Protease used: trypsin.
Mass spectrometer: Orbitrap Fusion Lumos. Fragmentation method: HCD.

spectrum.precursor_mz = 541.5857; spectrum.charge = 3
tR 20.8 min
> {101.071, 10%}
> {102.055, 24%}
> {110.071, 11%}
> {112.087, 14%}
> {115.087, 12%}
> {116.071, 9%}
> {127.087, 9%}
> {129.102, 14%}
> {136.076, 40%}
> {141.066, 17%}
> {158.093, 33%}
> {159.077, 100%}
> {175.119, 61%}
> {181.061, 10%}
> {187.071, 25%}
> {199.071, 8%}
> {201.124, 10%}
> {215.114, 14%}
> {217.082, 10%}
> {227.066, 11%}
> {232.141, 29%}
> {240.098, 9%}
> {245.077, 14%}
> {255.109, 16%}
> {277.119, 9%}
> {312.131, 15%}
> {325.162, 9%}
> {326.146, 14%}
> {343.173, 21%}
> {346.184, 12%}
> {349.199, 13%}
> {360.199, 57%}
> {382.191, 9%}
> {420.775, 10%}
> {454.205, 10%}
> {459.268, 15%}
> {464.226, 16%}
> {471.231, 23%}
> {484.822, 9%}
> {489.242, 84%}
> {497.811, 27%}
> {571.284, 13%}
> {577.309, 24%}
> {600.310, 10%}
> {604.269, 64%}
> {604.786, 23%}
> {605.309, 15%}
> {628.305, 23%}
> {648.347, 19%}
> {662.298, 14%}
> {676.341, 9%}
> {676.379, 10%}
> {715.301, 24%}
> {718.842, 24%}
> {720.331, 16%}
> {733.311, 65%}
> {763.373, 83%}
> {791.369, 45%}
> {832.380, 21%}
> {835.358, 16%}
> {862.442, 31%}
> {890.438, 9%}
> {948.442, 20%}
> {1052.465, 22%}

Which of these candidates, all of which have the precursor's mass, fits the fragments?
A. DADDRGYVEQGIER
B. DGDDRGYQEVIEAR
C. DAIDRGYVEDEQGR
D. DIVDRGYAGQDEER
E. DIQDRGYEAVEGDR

C fits best.

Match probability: 0.99
Assigned peaks:
159.077 → a2
489.242 → y4
763.373 → a7
733.311 → y6
604.269 → y5
175.119 → y1
360.199 → y3
791.369 → b7
136.076 → Y immonium
158.093 → y1-NH3
862.442 → a8
232.141 → y2
187.071 → b2
718.842 → y12^2
102.055 → E immonium
715.301 → y6-H2O
604.786 → y10^2
628.305 → b6
471.231 → y4-H2O
1052.465 → y9
832.380 → y7
343.173 → y3-NH3
245.077 → internal ED
215.114 → y2-NH3
112.087 → R-NH3 immonium
662.298 → y11^2
571.284 → b5
227.066 → internal ED-H2O
600.310 → a6
217.082 → internal ED-CO
101.071 → Q immonium
890.438 → b8